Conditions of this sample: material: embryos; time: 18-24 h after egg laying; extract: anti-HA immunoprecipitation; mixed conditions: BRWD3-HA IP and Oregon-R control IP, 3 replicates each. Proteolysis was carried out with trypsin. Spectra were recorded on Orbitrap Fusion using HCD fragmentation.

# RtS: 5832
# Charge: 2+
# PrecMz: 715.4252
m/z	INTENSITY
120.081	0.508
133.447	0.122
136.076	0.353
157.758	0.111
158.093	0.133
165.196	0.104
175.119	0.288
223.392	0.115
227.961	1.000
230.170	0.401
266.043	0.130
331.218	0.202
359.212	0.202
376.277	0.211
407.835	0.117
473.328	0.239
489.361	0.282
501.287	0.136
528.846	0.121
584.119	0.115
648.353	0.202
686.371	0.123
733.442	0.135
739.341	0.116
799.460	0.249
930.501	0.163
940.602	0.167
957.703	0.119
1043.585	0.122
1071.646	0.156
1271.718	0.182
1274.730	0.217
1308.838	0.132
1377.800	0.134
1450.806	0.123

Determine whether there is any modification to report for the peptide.
Yes, it bears a TMT 6/10/11-plex tag on the N-terminus.

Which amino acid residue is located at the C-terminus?
That is arginine (R).

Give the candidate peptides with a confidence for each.
[TMT6plex]-EMPVLMIVLR (99%)

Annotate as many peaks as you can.
158.09: y1-NH3, 175.12: y1, 230.17: cleaved tag, 331.22: a1, 359.21: b1, 686.37: b4, 799.46: b5, 930.50: b6, 940.60: y8, 1043.59: b7, 1071.65: y9

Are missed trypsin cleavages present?
None present.

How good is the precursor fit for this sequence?
Expected m/z 715.4273; deviation -2.9 ppm.

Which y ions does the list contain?
y1, y8 and y9.

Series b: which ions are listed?
b1, b4, b5, b6 and b7.